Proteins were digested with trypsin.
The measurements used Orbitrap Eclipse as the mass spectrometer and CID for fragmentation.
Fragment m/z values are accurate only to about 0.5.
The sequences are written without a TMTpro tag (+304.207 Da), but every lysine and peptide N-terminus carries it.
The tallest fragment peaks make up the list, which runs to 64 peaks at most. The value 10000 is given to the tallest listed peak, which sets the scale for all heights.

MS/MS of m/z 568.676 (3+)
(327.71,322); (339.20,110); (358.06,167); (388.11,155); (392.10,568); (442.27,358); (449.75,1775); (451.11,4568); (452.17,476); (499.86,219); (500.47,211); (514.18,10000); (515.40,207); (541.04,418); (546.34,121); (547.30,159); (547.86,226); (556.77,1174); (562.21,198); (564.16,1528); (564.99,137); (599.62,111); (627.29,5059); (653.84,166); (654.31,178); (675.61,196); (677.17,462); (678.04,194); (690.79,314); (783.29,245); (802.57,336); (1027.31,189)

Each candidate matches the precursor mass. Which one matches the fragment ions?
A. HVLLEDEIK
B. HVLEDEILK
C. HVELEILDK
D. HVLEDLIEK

B
The number of matched b and y ions is 7 for A, 14 for B, 6 for C and 9 for D.

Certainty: near certain
Matched peaks: y1 = 451.11; y2 = 564.16; y3 = 677.17; b1 = 442.27; b2 = 541.04; b3++ = 327.71; b4 = 783.29; b4++ = 392.10; b5++ = 449.75; b6 = 1027.31; b6++ = 514.18; b8++ = 627.29; y1 isotope = 452.17; y2 isotope = 564.99; y3 isotope = 678.04